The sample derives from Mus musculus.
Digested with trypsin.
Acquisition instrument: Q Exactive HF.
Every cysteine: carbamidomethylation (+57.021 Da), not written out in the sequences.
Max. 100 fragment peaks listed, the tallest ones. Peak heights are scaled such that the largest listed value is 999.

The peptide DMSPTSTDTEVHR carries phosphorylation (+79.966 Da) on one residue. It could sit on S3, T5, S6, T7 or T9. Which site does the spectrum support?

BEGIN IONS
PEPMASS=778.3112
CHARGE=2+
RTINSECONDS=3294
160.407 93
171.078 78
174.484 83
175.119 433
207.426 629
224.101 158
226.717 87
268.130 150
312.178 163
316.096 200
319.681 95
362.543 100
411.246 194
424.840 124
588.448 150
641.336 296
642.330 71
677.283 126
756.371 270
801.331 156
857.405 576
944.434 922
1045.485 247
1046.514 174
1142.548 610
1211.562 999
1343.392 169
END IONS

The modification sits at S3, so the peptide is DMS[Phospho]PTSTDTEVHR. The evidence from y9 at 1045.485 and y10 at 1142.548 fits S3 and not T5. Ion(s) y8 at 944.434, y9 at 1045.485 and y10 at 1142.548: match for S3, no match for S6. y7 at 857.405, y8 at 944.434 and y10 at 1142.548 can be matched with the modification on S3, but not with it on T7.

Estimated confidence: 99%
Ion assignments: y1 = 175.119; y2 = 312.178; y3 = 411.246; y5 = 641.336; y6 = 756.371; y7 = 857.405; y8 = 944.434; y9 = 1045.485; y10 = 1142.548; y11-H3PO4 = 1211.562; b3-H3PO4 = 316.096